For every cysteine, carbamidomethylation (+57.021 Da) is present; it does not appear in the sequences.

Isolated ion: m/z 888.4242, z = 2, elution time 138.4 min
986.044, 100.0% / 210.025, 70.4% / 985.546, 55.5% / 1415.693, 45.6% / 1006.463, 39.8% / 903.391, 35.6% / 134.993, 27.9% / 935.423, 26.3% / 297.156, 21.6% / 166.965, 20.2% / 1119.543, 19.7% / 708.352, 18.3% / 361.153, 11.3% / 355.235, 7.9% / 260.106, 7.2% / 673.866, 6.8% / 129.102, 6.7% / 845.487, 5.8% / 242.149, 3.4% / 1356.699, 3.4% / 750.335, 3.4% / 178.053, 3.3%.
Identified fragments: 935.423 (y8+) | 1006.463 (y9+ +A) | 1119.543 (y10+ +I) | 1415.693 (y13+ +PAQ) | 708.352 (y13++) | 260.106 (b3+ +AGM) | 361.153 (b4+ +T) | 129.102 (y1-H2O+) | 242.149 (int(IAG)) | 297.156 (int(PAQ))
Suggested sequence: AGMTPAQIAGQLNCSEK (high)
Precursor error: -0.2 ppm | Share of listed intensity explained: 37% | Bond coverage: 5 of 16 | From protein: DNA helicase RecQ (recQ, Q88EE9) | Location: 625-641 | Taxon: Pseudomonas putida | Neutral mass: 1774.834 Da | Residues whose order the peaks leave open: A1-M3, P5-Q7, G10-K17

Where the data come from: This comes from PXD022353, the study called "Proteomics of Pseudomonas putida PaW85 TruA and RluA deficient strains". organism=Pseudomonas putida KT2440. The sample: strain: PaW85 (KT2440 isogenic); material: whole cells; genotype: wild type; medium: M9 glucose + casamino acids; time: mid-log phase. Cleavage enzyme: trypsin. Recorded on LTQ Orbitrap XL.